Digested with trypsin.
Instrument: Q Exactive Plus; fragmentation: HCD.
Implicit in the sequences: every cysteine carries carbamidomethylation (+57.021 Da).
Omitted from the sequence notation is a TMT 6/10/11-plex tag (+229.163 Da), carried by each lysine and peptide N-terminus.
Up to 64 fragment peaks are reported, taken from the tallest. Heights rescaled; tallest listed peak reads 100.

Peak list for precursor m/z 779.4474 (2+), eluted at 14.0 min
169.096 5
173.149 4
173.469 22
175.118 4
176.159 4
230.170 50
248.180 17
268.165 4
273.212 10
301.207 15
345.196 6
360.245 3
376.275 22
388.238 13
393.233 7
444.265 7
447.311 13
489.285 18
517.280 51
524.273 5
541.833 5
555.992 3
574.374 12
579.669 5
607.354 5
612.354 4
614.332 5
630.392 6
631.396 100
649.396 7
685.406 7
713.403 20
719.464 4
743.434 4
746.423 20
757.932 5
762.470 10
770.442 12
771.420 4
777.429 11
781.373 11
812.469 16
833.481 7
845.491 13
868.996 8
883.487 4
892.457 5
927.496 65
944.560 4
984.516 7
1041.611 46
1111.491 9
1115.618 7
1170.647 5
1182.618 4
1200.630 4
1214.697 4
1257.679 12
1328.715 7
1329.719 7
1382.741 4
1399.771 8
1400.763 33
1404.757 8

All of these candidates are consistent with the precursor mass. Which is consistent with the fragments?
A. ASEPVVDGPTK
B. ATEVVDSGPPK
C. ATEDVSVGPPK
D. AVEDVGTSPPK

Choice A (ASEPVVDGPTK). Series b and y, matched ions: 18 for A, 4 for B, 4 for C and 4 for D.

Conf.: high, 99%
Annotation: {"cleaved tag": 230.170, "a1": 273.212, "b1": 301.207, "a2": 360.245, "y1": 376.275, "b2": 388.238, "a3": 489.285, "b3": 517.280, "y3": 574.374, "b4": 614.332, "y4": 631.396, "a5": 685.406, "b5": 713.403, "y5": 746.423, "precursor-H2O^2": 770.442, "b6": 812.469, "y6": 845.491, "b7": 927.496, "y7": 944.560, "b8": 984.516, "y8": 1041.611, "y9": 1170.647, "b10": 1182.618, "y10": 1257.679}